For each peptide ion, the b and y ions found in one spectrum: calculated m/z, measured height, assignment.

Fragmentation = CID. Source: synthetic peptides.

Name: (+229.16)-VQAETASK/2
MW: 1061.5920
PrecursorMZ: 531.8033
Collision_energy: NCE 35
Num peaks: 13
234.14 376 y2
305.18 130 y3
329.24 188 b1
367.69 29 y7++
406.23 753 y4
457.30 261 b2
528.33 14 b3
606.31 72 y6
657.38 999 b4
734.37 116 y7
758.42 492 b5
829.46 825 b6
916.49 608 b7

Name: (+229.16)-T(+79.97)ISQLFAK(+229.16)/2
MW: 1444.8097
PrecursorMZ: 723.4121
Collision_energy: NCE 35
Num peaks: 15
376.28 280 y1
411.18 300 b1
418.27 20 y5++
447.31 440 y2
524.27 70 b2
594.38 609 y3
611.30 40 b3
707.47 460 y4
739.36 110 b4
835.52 350 y5
852.44 200 b5
922.56 959 y6
999.51 230 b6
1035.64 999 y7
1070.55 200 b7

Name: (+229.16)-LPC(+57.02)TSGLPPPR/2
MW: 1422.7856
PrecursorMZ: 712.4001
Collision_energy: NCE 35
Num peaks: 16
343.25 300 b1
369.22 20 y3
466.28 200 y4
541.28 20 y10++
579.36 20 y5
600.34 20 b3
636.38 30 y6
701.39 10 b4
723.41 30 y7
788.42 10 b5
824.46 50 y8
845.44 80 b6
958.52 280 b7
984.49 30 y9
1055.58 20 b8
1081.55 999 y10

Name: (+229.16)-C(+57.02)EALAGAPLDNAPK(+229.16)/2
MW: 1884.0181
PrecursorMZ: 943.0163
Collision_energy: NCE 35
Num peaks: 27
376.28 90 y1
390.20 90 b1
473.33 789 y2
492.29 10 y7++
519.24 280 b2
544.37 100 y3
590.28 390 b3
591.84 80 y10++
658.41 589 y4
703.36 569 b4
773.44 110 y5
774.40 589 b5
831.42 529 b6
886.52 20 y6
902.46 879 b7
983.57 999 y7
999.51 20 b8
1054.61 150 y8
1111.63 490 y9
1112.60 260 b9
1182.67 350 y10
1227.62 559 b10
1295.75 120 y11
1341.67 130 b11
1366.79 110 y12
1412.70 300 b12
1495.83 40 y13

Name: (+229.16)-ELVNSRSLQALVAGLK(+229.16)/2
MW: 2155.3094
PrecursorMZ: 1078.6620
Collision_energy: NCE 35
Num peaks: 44
359.21 93 b1
376.28 381 y1
472.30 103 b2
489.36 113 y2
546.38 453 y3
564.83 10 b8++
571.37 124 b3
614.89 21 y10++
617.42 587 y4
628.86 51 b9++
664.38 62 b10++
685.41 82 b4
692.95 51 y11++
716.49 309 y5
720.92 175 b11++
736.46 72 y12++
770.46 175 b12++
772.44 51 b5
793.48 72 y13++
805.97 155 b13++
829.57 206 y6
834.49 360 b14++
843.02 82 y14++
891.03 196 b15++
899.56 999 y15++
900.61 237 y7
928.54 134 b6
1015.57 165 b7
1028.67 381 y8
1128.66 93 b8
1141.75 103 y9
1228.78 247 y10
1256.72 175 b9
1327.75 144 b10
1384.88 72 y11
1440.84 309 b11
1471.92 51 y12
1539.91 598 b12
1585.96 103 y13
1610.94 412 b13
1667.96 155 b14
1685.03 62 y14
1781.05 494 b15
1798.11 103 y15

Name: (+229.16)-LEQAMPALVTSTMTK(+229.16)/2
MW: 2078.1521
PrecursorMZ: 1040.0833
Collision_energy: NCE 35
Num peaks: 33
343.25 51 b1
376.28 203 y1
472.30 152 b2
477.32 68 y2
555.33 17 y8++
600.36 220 b3
608.36 68 y3
671.39 508 b4
704.89 17 y11++
709.41 68 y4
740.41 17 y12++
796.44 102 y5
802.43 711 b5
804.44 51 y13++
868.96 51 y14++
897.49 237 y6
899.49 51 b6
970.52 135 b7
996.56 322 y7
1083.61 135 b8
1109.64 102 y8
1180.68 51 y9
1182.68 152 b9
1277.73 999 y10
1283.72 34 b10
1370.76 34 b11
1408.77 203 y11
1471.80 17 b12
1479.81 119 y12
1602.84 34 b13
1607.87 68 y13
1703.89 51 b14
1736.91 68 y14

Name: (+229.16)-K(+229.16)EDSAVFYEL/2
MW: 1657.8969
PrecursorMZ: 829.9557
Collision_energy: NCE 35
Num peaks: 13
495.29 130 b5++
544.82 220 b6++
571.28 10 y4
587.43 20 b1
618.36 639 b7++
699.89 500 b8++
716.47 30 b2
764.41 999 b9++
918.53 10 b4
989.57 40 b5
1088.64 130 b6
1235.70 70 b7
1398.77 20 b8

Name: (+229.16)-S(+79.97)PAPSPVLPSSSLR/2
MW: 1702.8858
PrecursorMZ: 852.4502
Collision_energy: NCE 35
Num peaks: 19
288.20 10 y2
397.17 370 b1
462.27 20 y4
478.28 10 y9++
565.26 250 b3
570.32 30 y11++
646.35 280 y6
749.34 70 b5
759.44 360 y7
858.50 20 y8
945.46 100 b7
955.56 210 y9
1042.59 20 y10
1058.55 180 b8
1139.64 589 y11
1210.68 20 y12
1307.73 999 y13
1329.67 10 b11
1529.78 10 b13

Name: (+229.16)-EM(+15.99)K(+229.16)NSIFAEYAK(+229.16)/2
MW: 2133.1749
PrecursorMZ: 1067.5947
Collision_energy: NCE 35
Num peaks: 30
359.21 59 b1
376.28 364 y1
447.31 270 y2
506.25 24 b2
579.32 12 y8++
589.34 12 b6++
610.38 646 y3
662.87 12 b7++
698.39 35 b8++
739.42 282 y4
762.91 235 b9++
810.46 341 y5
814.97 141 y10++
844.44 129 b10++
863.51 82 b3
879.96 188 b11++
888.49 400 y11++
957.52 999 y6
977.55 71 b4
1070.61 35 y7
1157.64 165 y8
1177.67 129 b6
1271.68 129 y9
1324.73 141 b7
1395.77 106 b8
1524.81 270 b9
1628.94 47 y10
1687.88 106 b10
1758.91 118 b11
1775.98 47 y11

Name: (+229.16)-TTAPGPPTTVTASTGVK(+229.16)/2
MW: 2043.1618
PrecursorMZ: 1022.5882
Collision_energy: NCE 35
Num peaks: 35
331.22 60 b1
376.28 130 y1
432.27 230 b2
475.34 170 y2
503.30 519 b3
532.37 110 y3
600.36 30 b4
633.41 110 y4
657.38 180 b5
694.40 260 y12++
720.45 200 y5
722.91 20 y13++
754.43 20 b6
771.44 330 y14++
791.48 120 y6
806.96 90 y15++
892.53 320 y7
952.53 40 b8
991.60 150 y8
1053.58 50 b9
1092.65 90 y9
1152.65 100 b10
1193.69 30 y10
1253.69 50 b11
1290.75 110 y11
1324.73 60 b12
1387.80 290 y12
1411.76 40 b13
1444.82 100 y13
1512.81 30 b14
1541.87 999 y14
1569.83 30 b15
1612.91 70 y15
1668.90 90 b16
1713.96 50 y16

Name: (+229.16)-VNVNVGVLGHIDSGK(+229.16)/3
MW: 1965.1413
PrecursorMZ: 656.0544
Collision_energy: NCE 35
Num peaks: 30
329.24 30 b1
376.28 170 y1
433.30 140 y2
443.28 250 b2
471.76 80 y7++
520.33 370 y3
528.31 130 y8++
542.35 70 b3
577.84 30 y9++
606.35 100 y10++
609.86 430 b10++
635.36 999 y4
666.40 350 b11++
712.91 20 y12++
723.92 320 b12++
748.44 500 y5
755.46 320 b5
762.44 100 y13++
767.43 110 b13++
795.94 110 b14++
812.48 350 b6
819.46 70 y14++
885.50 90 y6
911.55 310 b7
942.52 180 y7
1024.64 230 b8
1055.60 50 y8
1081.66 390 b9
1154.67 20 y9
1211.69 10 y10

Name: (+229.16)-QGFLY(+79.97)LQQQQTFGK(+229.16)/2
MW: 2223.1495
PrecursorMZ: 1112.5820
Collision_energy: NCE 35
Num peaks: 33
358.23 200 b1
376.28 529 y1
415.25 130 b2
433.30 450 y2
533.30 20 y7++
562.32 450 b3
580.37 480 y3
597.33 20 y8++
653.87 70 y9++
675.40 619 b4
681.41 500 y4
775.38 70 y10++
809.47 529 y5
831.93 140 y11++
905.46 110 y12++
918.43 729 b5
933.97 190 y13++
937.53 579 y6
1031.52 919 b6
1065.59 999 y7
1159.58 669 b7
1193.65 609 y8
1287.63 450 b8
1306.73 589 y9
1415.69 420 b9
1543.75 290 b10
1549.76 400 y10
1644.80 110 b11
1662.85 200 y11
1791.87 120 b12
1809.91 150 y12
1848.89 240 b13
1866.94 310 y13

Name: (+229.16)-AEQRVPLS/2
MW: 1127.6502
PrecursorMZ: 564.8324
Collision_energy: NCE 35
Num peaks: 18
219.13 20 y2
301.21 130 b1
316.19 170 y3
350.21 20 y6++
357.71 999 b4++
407.24 340 b5++
414.73 20 y7++
415.26 60 y4
430.25 699 b2
455.77 150 b6++
512.31 969 b7++
558.31 100 b3
571.36 40 y5
699.41 639 y6
714.41 110 b4
813.48 80 b5
828.46 110 y7
910.53 10 b6